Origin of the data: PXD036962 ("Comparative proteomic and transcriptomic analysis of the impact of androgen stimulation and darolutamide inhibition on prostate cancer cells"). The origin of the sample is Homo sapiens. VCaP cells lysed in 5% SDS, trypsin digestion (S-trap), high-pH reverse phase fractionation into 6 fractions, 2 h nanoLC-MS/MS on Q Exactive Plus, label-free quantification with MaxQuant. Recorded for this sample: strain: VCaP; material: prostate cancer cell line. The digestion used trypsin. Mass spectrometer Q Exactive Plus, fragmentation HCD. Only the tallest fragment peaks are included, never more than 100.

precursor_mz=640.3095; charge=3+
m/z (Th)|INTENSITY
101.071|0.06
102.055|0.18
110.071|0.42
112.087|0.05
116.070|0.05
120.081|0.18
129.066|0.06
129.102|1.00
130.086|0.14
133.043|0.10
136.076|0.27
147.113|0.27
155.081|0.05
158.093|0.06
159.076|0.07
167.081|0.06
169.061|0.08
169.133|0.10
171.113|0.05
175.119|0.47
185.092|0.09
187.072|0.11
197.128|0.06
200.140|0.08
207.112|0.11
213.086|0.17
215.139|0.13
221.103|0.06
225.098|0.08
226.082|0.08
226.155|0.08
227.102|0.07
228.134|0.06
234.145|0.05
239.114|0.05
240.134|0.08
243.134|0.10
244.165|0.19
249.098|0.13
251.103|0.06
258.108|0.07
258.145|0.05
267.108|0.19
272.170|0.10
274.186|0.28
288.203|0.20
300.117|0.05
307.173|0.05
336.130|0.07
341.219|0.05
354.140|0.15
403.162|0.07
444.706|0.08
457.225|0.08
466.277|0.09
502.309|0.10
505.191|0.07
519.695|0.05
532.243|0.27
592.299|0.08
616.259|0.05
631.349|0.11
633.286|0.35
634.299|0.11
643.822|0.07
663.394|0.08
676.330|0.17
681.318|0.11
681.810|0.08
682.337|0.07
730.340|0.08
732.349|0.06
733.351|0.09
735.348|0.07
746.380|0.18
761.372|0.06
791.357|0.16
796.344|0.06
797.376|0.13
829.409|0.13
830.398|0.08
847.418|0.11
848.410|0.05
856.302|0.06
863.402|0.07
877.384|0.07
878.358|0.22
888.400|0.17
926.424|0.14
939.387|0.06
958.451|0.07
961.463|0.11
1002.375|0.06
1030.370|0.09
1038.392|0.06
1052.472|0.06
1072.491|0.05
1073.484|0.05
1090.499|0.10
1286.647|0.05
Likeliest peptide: KPDYEPVENTDEAQK[Formyl]K
Est. probability: 0.85
Next best: something else, probability 0.15
Modified residues: formylation on K15
Calculated mass: 1917.8956 Da
Error: +5.8 ppm
Explained intensity: 31%
Bond coverage: 8 of 15
Protein match: ADP-ribosylation factor GTPase-activating protein 3 (ARFGAP3, Q9NP61)
Location: 405-420
Organism: Homo sapiens
Measured neutral mass: 1917.907 Da
Stretches of unproven order: K1-P2, D3-E5, T10-D11, E12-K15
Fragment ions:
  129.102 y1-H2O
  633.286 b5
  147.113 y1
  136.076 imm. Y
  102.055 imm. E
  130.086 y1-NH3
  829.409 b7
  631.349 y5
  961.463 y8
  847.418 y7
  634.299 parent-H2O^3+
  1090.499 y9
  226.155 b2
  830.398 y7-NH3
  730.340 b6
  958.451 b8
  643.822 y11^2+
  505.191 internal-PDYE
  101.071 imm. Q
  307.173 y5-H2O^2+
  616.259 b5-NH3
  1073.484 y9-NH3
  1072.491 b9